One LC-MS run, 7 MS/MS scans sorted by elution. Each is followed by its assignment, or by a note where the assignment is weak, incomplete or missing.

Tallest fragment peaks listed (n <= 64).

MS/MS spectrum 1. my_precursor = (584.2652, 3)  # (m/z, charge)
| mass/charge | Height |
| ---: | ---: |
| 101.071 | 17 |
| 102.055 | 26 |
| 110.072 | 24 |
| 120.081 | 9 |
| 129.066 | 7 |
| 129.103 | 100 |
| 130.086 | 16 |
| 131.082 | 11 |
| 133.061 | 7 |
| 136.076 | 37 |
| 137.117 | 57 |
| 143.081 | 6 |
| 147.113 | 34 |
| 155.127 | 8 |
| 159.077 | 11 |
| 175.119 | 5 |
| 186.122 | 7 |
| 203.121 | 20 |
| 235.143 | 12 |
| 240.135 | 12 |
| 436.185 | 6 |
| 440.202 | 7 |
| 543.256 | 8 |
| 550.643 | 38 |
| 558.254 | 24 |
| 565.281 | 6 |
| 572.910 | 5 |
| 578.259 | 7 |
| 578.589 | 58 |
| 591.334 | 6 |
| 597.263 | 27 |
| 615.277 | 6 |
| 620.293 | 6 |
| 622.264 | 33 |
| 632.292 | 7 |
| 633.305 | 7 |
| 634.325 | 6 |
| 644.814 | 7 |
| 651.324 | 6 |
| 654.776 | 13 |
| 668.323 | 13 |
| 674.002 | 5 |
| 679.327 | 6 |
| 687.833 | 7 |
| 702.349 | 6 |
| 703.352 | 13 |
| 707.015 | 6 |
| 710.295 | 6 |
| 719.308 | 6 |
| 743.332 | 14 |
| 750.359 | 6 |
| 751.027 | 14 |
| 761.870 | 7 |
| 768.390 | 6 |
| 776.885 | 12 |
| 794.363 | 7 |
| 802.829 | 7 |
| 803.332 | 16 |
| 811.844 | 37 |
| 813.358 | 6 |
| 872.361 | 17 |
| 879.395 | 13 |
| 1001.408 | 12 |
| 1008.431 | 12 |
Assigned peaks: 147.113: y1 +K | 436.185: y3 +C(+57.02)E | 622.264: y4 +W | 750.359: y5 +K | 879.395: y6 +E | 440.202: y6++ | 1008.431: y7 +E | 597.263: y9++ +GQ | 654.776: y10++ +N(+0.98) | 811.844: y13++ +GEQ | 186.122: b2 +KG | 558.254: b5 +EQN(+0.98) | 615.277: b6 +G | 743.332: b7 +Q | 872.361: b8 +E | 1001.408: b9 +E | 802.829: b13++ | 129.103: y1-H2O | 130.086: y1-NH3 | 710.295: y11-NH3++ | 803.332: y13-NH3++ | 578.259: parent-H2O+++ | 578.589: parent-NH3+++ | 101.071: immonium Q | 102.055: immonium E
Proposed sequence: KGEQN(+0.98)GQEEKWC(+57.02)EK, 99%
Mods: deamidation on N5 and carbamidomethylation on C12 | Share of listed intensity explained: 54% | From protein: Mothers against decapentaplegic homolog 3 (SMAD3, P84022) | Taxon: Homo sapiens | Precursor neutral mass: 1749.774 Da | Residues the ladder does not order: E3-Q4, C12-E13

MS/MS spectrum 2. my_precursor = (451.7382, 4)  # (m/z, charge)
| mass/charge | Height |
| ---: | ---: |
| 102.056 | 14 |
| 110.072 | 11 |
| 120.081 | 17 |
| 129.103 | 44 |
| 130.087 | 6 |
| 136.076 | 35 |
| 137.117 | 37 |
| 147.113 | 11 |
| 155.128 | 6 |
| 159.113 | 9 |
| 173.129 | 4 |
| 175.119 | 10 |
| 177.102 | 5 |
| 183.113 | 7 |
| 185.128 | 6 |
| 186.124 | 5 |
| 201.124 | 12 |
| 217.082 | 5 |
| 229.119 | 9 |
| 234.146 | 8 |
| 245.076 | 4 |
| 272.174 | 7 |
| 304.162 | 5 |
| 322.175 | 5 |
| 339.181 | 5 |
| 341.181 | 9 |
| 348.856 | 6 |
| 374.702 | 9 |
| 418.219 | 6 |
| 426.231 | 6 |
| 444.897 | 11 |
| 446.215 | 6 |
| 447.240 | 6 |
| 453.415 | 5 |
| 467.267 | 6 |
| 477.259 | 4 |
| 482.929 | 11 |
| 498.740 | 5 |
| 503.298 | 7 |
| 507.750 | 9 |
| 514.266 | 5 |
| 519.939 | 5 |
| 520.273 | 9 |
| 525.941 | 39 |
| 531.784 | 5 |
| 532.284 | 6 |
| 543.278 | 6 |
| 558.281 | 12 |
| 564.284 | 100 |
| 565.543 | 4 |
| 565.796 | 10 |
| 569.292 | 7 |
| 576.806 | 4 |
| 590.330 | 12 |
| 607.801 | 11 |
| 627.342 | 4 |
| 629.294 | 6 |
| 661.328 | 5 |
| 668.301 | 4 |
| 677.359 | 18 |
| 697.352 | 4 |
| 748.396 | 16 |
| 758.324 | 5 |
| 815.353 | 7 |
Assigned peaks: 175.119: y1 +R | 304.162: y2 +Q(+0.98) | 503.298: y4 +AK | 590.330: y5 +S | 677.359: y6 +S | 339.181: y6++ | 748.396: y7 +A | 374.702: y7++ | 467.267: y9++ +GK | 531.784: y10++ +E | 482.929: y13+++ +LRD | 525.941: y14+++ +E | 229.119: b2 +LD | 627.342: b5 +ELR | 564.284: b10++ | 607.801: b11++ +S | 201.124: a2 | 447.240: parent-H2O++++ | 186.124: internal GK | 217.082: internal DE-CO | 245.076: internal DE | 514.266: internal DELR | 102.056: immonium E | 532.284: y10++ iso1
Proposed sequence: LDELRDEGKASSAKQ(+0.98)R, 99%
Mods: deamidation on Q15 | Share of listed intensity explained: 46% | From protein: Albumin (ALB, P02768) | Taxon: Homo sapiens | Precursor neutral mass: 1802.924 Da | Residues the ladder does not order: L1-D2, L4-R5, G8-K9, A13-K14

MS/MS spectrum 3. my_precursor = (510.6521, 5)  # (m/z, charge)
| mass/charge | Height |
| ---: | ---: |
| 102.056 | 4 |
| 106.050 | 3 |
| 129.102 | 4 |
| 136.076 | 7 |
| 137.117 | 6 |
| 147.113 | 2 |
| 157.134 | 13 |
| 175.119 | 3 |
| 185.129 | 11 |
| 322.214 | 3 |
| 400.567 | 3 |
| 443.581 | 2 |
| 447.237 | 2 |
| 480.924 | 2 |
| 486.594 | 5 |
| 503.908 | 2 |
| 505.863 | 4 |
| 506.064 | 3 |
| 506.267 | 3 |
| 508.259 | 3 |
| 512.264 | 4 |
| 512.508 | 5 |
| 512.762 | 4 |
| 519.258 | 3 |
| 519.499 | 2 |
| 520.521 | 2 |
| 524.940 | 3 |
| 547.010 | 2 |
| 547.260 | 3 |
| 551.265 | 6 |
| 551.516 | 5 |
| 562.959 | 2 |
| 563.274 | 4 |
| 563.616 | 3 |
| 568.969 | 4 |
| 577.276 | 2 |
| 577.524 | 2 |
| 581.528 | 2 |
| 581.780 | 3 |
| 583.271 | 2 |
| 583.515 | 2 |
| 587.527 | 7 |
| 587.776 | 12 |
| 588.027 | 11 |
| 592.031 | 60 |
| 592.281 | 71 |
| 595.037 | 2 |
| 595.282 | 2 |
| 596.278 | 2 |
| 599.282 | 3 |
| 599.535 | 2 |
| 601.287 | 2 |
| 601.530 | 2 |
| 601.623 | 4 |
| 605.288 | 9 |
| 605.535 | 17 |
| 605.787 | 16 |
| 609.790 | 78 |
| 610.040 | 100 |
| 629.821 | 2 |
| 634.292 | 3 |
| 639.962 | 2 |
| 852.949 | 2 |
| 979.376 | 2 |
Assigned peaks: 175.119: y1 +R | 322.214: y4++ +RRR | 400.567: y9+++ | 443.581: y10+++ +E | 486.594: y11+++ +E | 524.940: y12+++ +D | 563.274: y13+++ +D | 601.623: y14+++ +D | 639.962: y15+++ +N(+0.98) | 185.129: b2 +IA | 157.134: a2 | 102.056: immonium E | 136.076: immonium Y
Proposed sequence: IAYQRN(+0.98)DDDEEEAARERRRR, 55%; or IAYQ(+0.98)RNDDDEEEAARERRRR, 30%; or something unlisted, 15%
Same sequence; the site is what is uncertain.
From protein: Caldesmon (CALD1, Q05682) | Taxon: Homo sapiens | Precursor neutral mass: 2548.224 Da

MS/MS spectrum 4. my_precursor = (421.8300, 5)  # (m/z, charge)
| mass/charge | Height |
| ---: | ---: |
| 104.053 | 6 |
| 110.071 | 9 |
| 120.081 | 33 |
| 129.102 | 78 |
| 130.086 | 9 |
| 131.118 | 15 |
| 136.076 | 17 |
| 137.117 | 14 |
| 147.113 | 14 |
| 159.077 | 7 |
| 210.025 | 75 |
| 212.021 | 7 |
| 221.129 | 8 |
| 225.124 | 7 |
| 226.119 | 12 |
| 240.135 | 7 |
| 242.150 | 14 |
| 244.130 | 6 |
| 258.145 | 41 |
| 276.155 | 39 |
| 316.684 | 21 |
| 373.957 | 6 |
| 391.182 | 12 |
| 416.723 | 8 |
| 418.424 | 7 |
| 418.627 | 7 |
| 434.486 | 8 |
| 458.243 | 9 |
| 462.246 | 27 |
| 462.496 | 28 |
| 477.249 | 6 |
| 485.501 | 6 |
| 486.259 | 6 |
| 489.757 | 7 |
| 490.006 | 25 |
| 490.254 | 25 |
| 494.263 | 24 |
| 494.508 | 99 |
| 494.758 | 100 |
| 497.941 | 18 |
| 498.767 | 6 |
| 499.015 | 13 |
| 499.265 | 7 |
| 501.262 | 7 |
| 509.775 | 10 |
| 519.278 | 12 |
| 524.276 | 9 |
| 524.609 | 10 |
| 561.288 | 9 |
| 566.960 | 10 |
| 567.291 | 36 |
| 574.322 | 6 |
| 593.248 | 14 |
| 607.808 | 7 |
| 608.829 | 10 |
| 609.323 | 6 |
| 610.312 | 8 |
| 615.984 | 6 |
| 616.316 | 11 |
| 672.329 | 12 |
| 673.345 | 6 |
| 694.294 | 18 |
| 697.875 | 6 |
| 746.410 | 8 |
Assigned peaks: 147.113: y1 +K | 276.155: y2 +E | 391.182: y3 +D | 519.278: y4 +K | 316.684: y5++ +I | 509.775: y8++ +KEE | 697.875: y11++ +TFK | 746.410: y12++ +P | 497.941: y12+++ | 242.150: b2 +LQ | 129.102: y1-H2O | 130.086: y1-NH3 | 258.145: y2-H2O | 501.262: y4-H2O | 225.124: b2-NH3 | 418.424: parent-NH3^5 | 486.259: internal EIKD | 120.081: immonium F | 418.627: parent-NH3^5 iso1
Proposed sequence: LQEDKPTFKKEEIKDEK, 99%
Mods: none | Share of listed intensity explained: 31% | From protein: Caldesmon (CALD1, Q05682) | Taxon: Homo sapiens | Precursor neutral mass: 2104.114 Da | Residues the ladder does not order: L1-Q2, E3-K5, T7-K9, K10-E12

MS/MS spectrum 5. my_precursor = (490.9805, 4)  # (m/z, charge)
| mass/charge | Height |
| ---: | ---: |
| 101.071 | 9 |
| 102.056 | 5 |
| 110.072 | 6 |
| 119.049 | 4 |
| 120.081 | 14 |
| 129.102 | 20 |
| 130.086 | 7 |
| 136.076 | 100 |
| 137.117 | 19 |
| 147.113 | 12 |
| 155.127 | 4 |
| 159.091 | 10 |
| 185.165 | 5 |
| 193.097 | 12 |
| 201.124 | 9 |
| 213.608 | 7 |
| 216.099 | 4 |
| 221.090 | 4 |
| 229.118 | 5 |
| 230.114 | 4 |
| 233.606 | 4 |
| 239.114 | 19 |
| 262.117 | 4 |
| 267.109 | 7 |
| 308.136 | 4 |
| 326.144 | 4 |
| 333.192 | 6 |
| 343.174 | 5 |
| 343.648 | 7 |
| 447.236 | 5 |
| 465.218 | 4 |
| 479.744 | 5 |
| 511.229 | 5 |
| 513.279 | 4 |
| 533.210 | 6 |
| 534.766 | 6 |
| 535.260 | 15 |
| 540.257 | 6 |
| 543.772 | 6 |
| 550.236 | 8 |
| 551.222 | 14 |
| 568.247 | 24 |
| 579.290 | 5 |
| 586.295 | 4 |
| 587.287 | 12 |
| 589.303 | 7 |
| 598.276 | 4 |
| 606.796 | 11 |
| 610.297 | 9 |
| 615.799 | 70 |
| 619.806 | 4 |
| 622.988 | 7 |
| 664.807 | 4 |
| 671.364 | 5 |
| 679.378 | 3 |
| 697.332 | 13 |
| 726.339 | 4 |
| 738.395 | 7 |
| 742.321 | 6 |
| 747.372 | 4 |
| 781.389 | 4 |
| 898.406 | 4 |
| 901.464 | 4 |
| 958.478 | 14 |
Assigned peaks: 147.113: y1 +K | 333.192: y2 +W | 447.236: y3 +N | 610.297: y4 +Y | 738.395: y5 +K | 901.464: y6 +Y | 958.478: y7 +G | 479.744: y7++ | 543.772: y8++ +Q | 587.287: y9++ +S | 615.799: y10++ +G | 697.332: y11++ +Y | 465.218: y11+++ | 239.114: b2 +TH | 326.144: b3 +S | 511.229: b5 +QG | 568.247: b6 +G | 129.102: y1-H2O | 130.086: y1-NH3 | 535.260: y8-NH3++ | 606.796: y10-H2O++ | 308.136: b3-H2O | 550.236: b6-H2O | 551.222: b6-NH3 | 193.097: internal GY-CO | 216.099: internal SQ | 221.090: internal GY | 101.071: immonium Q | 110.072: immonium H | 136.076: immonium Y | 159.091: immonium W
Proposed sequence: THSQGGYGSQGYKYNWK, 99%
Mods: none | Share of listed intensity explained: 70% | From protein: Phenylalanine--tRNA ligase alpha subunit (FARSA, Q9Y285) | Taxon: Homo sapiens | Precursor neutral mass: 1959.893 Da | Residues the ladder does not order: T1-H2, Q4-G5

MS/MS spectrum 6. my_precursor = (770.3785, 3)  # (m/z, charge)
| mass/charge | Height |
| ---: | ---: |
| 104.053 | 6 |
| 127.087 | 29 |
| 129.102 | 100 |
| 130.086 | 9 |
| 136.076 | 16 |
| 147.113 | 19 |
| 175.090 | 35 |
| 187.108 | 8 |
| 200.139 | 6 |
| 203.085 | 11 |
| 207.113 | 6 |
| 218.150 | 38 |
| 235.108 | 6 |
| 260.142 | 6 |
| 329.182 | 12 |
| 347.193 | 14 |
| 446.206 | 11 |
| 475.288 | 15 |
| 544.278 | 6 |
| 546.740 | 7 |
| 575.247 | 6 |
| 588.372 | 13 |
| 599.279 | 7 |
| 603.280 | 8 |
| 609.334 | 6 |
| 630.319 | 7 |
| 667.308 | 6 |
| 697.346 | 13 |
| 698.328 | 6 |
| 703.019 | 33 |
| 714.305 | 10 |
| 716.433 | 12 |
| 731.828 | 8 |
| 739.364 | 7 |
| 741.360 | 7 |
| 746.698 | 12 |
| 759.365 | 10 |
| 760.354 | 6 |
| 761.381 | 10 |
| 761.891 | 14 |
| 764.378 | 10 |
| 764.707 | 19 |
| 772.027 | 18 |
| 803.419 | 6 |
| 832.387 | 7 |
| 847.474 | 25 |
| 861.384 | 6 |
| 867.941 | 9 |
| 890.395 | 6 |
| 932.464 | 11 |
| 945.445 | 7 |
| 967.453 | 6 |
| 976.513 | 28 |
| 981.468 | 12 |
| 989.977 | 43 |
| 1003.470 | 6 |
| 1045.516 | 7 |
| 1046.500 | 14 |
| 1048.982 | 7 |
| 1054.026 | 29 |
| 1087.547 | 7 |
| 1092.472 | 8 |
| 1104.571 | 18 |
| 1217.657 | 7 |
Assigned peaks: 147.113: y1 +K | 218.150: y2 +A | 347.193: y3 +E | 475.288: y4 +K | 588.372: y5 +L | 716.433: y6 +Q | 847.474: y7 +M | 976.513: y8 +E | 1104.571: y9 +Q | 1217.657: y10 +I | 609.334: y10++ | 803.419: y13++ +KME | 867.941: y14++ +E | 932.464: y15++ +E | 989.977: y16++ +D | 1054.026: y17++ +K | 703.019: y17+++ | 746.698: y18+++ +M | 203.085: b2 +AM | 446.206: b4 +KD | 575.247: b5 +E | 832.387: b7 +EK | 1092.472: b9 +ME | 546.740: b9++ | 603.280: b10++ +I | 667.308: b11++ +Q | 731.828: b12++ +E | 861.384: b14++ +MQ | 1046.500: b17++ +LKE | 129.102: y1-H2O | 130.086: y1-NH3 | 200.139: y2-H2O | 329.182: y3-H2O | 1087.547: y9-NH3 | 544.278: y9-NH3++ | 981.468: y16-NH3++ | 1045.516: y17-NH3++ | 175.090: a2 | 764.378: parent-H2O+++ | 764.707: parent-NH3+++ | 260.142: internal MK | 104.053: immonium M
Proposed sequence: AMKDEEKMEIQEMQLKEAK, 50%; or AMKDEEKMELQEMQLKEAK, 50%
The I/L forms fit the peaks equally well.
Precursor neutral mass: 2308.114 Da

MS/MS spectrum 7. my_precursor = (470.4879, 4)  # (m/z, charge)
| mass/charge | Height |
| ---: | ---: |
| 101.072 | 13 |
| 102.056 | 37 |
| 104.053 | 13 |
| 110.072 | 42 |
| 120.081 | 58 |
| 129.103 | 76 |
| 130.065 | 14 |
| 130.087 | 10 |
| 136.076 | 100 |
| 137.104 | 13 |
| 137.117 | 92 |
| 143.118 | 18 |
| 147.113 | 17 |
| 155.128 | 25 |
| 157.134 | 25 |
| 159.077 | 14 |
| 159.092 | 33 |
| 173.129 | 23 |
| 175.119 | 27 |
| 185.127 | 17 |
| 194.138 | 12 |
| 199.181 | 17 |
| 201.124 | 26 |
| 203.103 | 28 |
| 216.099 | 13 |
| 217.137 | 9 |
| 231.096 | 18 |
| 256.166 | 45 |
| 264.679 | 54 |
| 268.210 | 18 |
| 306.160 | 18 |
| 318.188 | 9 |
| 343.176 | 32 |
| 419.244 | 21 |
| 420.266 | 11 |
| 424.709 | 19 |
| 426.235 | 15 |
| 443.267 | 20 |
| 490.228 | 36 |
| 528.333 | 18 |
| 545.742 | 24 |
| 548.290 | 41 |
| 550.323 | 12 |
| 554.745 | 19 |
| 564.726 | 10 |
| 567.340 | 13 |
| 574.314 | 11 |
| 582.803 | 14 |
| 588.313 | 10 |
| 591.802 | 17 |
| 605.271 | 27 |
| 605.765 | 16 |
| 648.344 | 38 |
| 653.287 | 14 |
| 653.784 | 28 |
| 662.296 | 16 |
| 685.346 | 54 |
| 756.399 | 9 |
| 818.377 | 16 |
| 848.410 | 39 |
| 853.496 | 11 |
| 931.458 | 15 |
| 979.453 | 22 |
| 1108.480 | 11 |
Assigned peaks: 175.119: y1 +R | 306.160: y2 +M | 419.244: y3 +I | 548.290: y4 +E | 685.346: y5 +H | 343.176: y5++ | 848.410: y6 +Y | 424.709: y6++ | 979.453: y7 +M | 490.228: y7++ | 554.745: y8++ +E | 605.271: y9++ +T | 662.296: y10++ +N | 129.103: b2++ +KK | 443.267: b4 +N(+0.98)A | 545.742: y8-H2O++ | 653.287: y10-H2O++ | 653.784: y10-NH3++ | 426.235: b4-NH3 | 157.134: internal AI-CO | 185.127: internal AI | 203.103: internal TE-CO | 216.099: internal NT | 231.096: internal TE | 102.056: immonium E | 104.053: immonium M | 110.072: immonium H | 136.076: immonium Y
Proposed sequence: KKN(+0.98)AINTEMYHEIMR, 98%
Mods: deamidation on N3 | Share of listed intensity explained: 53% | From protein: Enoyl-CoA delta isomerase 2 (ECI2, O75521) | Taxon: Homo sapiens | Precursor neutral mass: 1877.922 Da | Residues the ladder does not order: N3-A4

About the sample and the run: The analysed material came from Homo sapiens. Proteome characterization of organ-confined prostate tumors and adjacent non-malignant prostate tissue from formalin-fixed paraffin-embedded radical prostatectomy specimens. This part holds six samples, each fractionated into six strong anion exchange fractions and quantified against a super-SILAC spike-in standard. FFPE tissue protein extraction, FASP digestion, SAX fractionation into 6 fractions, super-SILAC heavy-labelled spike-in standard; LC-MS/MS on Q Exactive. Experimental condition: material: prostate tissue, FFPE radical prostatectomy; extract: whole cell protein extract, FASP digest; method: super-SILAC spike-in, SAX fractionation, Q Exactive. Proteins were cut into peptides with trypsin. The experiment used HCD for fragmentation.